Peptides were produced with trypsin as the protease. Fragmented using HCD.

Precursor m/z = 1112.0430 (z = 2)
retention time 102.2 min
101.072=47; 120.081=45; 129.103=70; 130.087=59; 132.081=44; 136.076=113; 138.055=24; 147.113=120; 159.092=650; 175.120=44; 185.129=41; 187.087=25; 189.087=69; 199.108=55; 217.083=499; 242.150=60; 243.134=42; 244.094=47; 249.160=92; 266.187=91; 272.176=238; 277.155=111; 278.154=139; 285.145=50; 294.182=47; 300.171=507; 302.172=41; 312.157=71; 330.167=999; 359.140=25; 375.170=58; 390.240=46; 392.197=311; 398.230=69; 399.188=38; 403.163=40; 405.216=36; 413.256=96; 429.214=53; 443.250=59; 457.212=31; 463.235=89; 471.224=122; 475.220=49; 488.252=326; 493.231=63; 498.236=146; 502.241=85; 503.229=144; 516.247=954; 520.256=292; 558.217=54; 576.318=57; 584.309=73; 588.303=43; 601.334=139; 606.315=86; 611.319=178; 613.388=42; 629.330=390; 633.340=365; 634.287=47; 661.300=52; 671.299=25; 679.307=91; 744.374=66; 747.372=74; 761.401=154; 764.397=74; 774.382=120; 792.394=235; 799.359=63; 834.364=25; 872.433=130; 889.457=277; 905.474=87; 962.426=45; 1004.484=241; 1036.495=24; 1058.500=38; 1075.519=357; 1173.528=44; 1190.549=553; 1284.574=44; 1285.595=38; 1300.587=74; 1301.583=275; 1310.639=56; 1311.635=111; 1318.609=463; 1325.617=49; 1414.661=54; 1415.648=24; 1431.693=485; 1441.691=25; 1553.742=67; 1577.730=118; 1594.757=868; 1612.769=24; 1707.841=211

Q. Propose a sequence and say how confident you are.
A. SELWIYLQDADQQLQNMK
How sure: 99%
Other candidates: none found

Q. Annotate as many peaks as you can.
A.
330.167	b3+
516.247	b4+
1594.757	y13+
159.092	Imm-W
1190.549	y10+
300.171	LW internal
217.083	b2+
1431.693	y12+
1318.609	y11+
629.330	b5+
633.340	y5+
1075.519	y9+
488.252	a4+
392.197	y3+
520.256	y4+
889.457	y7+
1301.583	y11-NH3+
1004.484	y8+
272.176	LW-CO internal
792.394	b6+
1707.841	y14+
611.319	b5-H2O+
761.401	y6+
498.236	b4-H2O+
503.229	y4-NH3+
278.154	y2+
601.334	a5+
872.433	y7-NH3+
774.382	b6-H2O+
147.113	y1+
1577.730	y13-NH3+
136.076	Imm-Y
277.155	IY internal
413.256	LWI internal
249.160	IY-CO internal
463.235	WIY internal
905.474	b7+
1300.587	y11-H2O+
764.397	a6+
312.157	b3-H2O+
129.103	y1-H2O+
189.087	a2+
744.374	y6-NH3+
242.150	LQ internal
130.087	y1-NH3+
375.170	y3-NH3+
576.318	LWIY internal
1414.661	y12-NH3+
429.214	ELW internal
244.094	QD internal
101.072	Imm-Q
390.240	IYL internal
1173.528	y10-NH3+
243.134	EL internal
302.172	a3+
1058.500	y9-NH3+
405.216	YLQ internal